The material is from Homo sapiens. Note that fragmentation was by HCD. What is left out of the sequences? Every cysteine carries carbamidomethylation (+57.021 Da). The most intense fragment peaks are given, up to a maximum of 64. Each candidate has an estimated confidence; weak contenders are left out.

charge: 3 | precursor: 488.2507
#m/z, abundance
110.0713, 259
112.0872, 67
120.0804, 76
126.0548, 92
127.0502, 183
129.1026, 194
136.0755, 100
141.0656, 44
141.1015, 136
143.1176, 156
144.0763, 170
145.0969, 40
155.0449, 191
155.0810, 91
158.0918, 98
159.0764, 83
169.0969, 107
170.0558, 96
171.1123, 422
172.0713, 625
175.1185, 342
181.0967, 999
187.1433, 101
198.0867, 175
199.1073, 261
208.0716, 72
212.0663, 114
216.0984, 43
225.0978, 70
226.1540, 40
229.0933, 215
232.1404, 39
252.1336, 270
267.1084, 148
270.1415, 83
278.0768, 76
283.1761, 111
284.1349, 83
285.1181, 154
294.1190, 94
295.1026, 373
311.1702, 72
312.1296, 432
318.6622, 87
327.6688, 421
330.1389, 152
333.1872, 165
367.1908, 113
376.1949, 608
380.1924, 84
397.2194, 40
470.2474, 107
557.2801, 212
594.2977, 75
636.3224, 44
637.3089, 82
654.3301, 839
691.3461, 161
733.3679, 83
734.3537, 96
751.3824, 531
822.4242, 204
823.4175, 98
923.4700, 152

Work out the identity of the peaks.
internal-PT-H2O (181.0967) | y6+ (654.3301) | b2+ (172.0713) | y7++ (376.1949) | y7+ (751.3824) | b4-H2O+ (312.1296) | internal-PT-CO (171.1123) | y6++ (327.6688) | y1+ (175.1185) | internal-PT (199.1073) | Imm-H (110.0713) | b3+ (229.0933) | y5+ (557.2801) | y8+ (822.4242) | b2-NH3+ (155.0449) | internal-GGT-H2O (198.0867) | a2+ (144.0763) | y3+ (333.1872) | b4+ (330.1389) | y9+ (923.4700) | internal-AP-CO (141.1015) | b3-NH3+ (212.0663) | y7-H2O++ (367.1908) | y4+ (470.2474) | internal-AP (169.0969) | y1-NH3+ (158.0918) | y7-NH3+ (734.3537) | y6-H2O++ (318.6622) | internal-GT (159.0764) | y7-H2O+ (733.3679) | y6-NH3+ (637.3089) | internal-SH (225.0978) | Imm-R-NH3 (112.0872) | internal-GT-H2O (141.0656) | y6-H2O+ (636.3224) | internal-GGT (216.0984) | y2+ (232.1404)

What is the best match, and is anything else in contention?
NGGTIPTAPPSHTGR
Confidence in the match: almost certain, 99%

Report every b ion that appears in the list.
b2, b3 and b4.

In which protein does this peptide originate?
G-protein coupled receptor family C group 5 member B (GPRC5B, Q9NZH0), residues 386 to 400.

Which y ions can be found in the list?
y1, y2, y3, y4, y5, y6, y7, y8 and y9.